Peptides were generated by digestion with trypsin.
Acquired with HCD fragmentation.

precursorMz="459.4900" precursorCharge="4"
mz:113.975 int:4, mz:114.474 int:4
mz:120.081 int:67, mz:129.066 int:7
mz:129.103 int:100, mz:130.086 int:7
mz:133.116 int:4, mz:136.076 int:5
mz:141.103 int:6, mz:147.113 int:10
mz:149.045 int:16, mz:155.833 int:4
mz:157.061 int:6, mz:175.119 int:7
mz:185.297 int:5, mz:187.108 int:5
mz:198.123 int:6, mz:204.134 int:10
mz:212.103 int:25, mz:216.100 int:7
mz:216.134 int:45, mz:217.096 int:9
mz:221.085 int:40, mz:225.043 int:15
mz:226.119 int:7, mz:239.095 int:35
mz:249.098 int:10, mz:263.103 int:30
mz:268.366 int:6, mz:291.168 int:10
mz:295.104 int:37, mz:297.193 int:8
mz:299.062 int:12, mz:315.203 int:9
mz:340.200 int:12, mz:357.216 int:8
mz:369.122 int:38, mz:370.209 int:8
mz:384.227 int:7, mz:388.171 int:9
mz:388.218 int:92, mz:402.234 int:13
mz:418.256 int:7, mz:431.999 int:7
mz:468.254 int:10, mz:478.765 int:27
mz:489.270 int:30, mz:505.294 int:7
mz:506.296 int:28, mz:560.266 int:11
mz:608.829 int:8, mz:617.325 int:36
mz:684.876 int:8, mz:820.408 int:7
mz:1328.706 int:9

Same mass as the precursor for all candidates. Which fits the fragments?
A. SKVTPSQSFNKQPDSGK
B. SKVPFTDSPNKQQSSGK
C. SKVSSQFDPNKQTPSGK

C - SKVSSQFDPNKQTPSGK.

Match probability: 0.99
Interpreted peaks: 147.113 is y(1); 204.134 is y(2); 291.168 is y(3); 388.218 is y(4); 478.765 is y(9) 2+; 216.134 is b(2); 315.203 is b(3); 402.234 is b(4); 489.270 is b(5); 617.325 is b(6); 129.103 is y(1)-H2O; 130.086 is y(1)-NH3; 187.108 is y(2)-NH3; 370.209 is y(4)-H2O; 198.123 is b(2)-H2O; 297.193 is b(3)-H2O; 384.227 is b(4)-H2O; 212.103 is PN internal; 216.100 is SQ internal; 263.103 is FD internal; 340.200 is PNK internal; 468.254 is PNKQ internal; 120.081 is imm(F)